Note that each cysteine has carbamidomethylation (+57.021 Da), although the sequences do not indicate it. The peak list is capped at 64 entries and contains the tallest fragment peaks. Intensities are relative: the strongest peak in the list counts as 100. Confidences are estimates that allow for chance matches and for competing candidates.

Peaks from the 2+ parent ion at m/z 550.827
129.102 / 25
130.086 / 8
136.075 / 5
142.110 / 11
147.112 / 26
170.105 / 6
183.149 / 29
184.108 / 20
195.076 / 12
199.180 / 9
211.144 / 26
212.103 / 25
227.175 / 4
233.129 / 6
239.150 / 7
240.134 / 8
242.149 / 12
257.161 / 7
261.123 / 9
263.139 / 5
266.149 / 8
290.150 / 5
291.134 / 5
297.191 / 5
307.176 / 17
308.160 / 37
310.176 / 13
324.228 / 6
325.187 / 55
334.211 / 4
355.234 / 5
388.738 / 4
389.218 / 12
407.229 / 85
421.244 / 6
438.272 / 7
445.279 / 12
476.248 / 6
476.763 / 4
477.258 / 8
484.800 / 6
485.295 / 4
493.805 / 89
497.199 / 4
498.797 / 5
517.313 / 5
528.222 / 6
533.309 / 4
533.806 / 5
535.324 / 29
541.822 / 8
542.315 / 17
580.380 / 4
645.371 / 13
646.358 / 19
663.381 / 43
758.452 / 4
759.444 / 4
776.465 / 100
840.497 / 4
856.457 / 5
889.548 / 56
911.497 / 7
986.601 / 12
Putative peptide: NPLIQKPYK (confidence 0.99)
Mods: none
Theoretical neutral mass: 1099.6390 Da
Intensity explained: 86%
Bonds covered: 8 of 8
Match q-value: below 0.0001
Protein match: Glycosyl hydrolase-like 10 domain-containing protein (Fjoh_4809, A5FAG6)
Matched peaks: y1-H2O at 129.102 | y1-NH3 at 130.086 | imm. Y at 136.075 | y1 at 147.112 | int(PL-CO) at 183.149 | a2 at 184.108 | b2-NH3 at 195.076 | int(LI-CO) at 199.180 | int(PL) at 211.144 | b2 at 212.103 | int(LI) at 227.175 | int(PY-CO) at 233.129 | int(IQ) at 242.149 | int(QK) at 257.161 | int(PY) at 261.123 | a3 at 297.191 | b3-H2O at 307.176 | b3-NH3 at 308.160 | y2 at 310.176 | int(PLI) at 324.228 | b3 at 325.187 | int(LIQ) at 355.234 | y6++ at 388.738 | y3-H2O at 389.218 | y3 at 407.229 | b4-NH3 at 421.244 | b4 at 438.272 | y7++ at 445.279 | y8-NH3++ at 485.295 | y8++ at 493.805 | y4-H2O at 517.313 | y4 at 535.324 | prec-H2O++ at 541.822 | prec-NH3++ at 542.315 | int(PLIQK) at 580.380 | y5-NH3 at 646.358 | y5 at 663.381 | y6-NH3 at 759.444 | y6 at 776.465 | y7 at 889.548 | y8 at 986.601

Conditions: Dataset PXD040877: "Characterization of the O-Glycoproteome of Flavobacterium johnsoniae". Species sampled: Flavobacterium johnsoniae UW101. Experimental condition: strain: UW101; extract: SDS-PAGE gel bands, trypsin digest. Digestion of the proteins employed trypsin. Analysis was carried out on Orbitrap Fusion Lumos.